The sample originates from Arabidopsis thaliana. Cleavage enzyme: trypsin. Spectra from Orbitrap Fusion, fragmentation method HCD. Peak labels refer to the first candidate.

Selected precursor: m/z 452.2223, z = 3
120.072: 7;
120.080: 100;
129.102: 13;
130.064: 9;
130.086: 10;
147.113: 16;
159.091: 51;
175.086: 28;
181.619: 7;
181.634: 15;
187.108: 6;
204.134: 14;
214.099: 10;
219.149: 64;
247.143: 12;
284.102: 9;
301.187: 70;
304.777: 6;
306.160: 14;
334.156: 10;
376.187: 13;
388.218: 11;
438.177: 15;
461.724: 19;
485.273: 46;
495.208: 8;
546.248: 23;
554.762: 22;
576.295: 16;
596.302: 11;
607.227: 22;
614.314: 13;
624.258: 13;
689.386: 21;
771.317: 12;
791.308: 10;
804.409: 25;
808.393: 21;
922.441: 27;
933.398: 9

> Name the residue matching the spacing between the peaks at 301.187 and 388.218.
Gap 87.031: serine (S), residue mass 87.032.

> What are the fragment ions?
147.113 -> y1 +K, 204.134 -> y2 +G, 301.187 -> y3 +P, 388.218 -> y4 +S, 485.273 -> y5 +P, 614.314 -> y6 +E, 376.187 -> y7 2+ +H, 808.393 -> y8 +G, 922.441 -> y9 +N, 461.724 -> y9 2+, 554.762 -> y10 2+ +W, 247.143 -> b2 +VF, 129.102 -> y1-H2O, 130.086 -> y1-NH3, 187.108 -> y2-NH3, 596.302 -> y6-H2O, 546.248 -> y10-NH3 2+, 219.149 -> a2, 306.160 -> internal FW-CO, 334.156 -> internal FW, 495.208 -> internal WNGH, 120.080 -> imm(F), 159.091 -> imm(W)

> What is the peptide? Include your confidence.
* VFWNGHEPSPGK (99%)

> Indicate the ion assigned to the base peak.
At m/z 120.080 the ion is imm(F), which denotes the immonium ion of phenylalanine.

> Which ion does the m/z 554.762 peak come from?
The ion y10 2+ gives the peak at m/z 554.762; it corresponds to the last 10 residues (WNGHEPSPGK), charge 2+.

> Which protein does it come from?
Beta-galactosidase 1 (BGAL1, Q9SCW1), residues 84 to 95; it is shared, with other genes numbering 6.

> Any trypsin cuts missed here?
Missed sites: 0.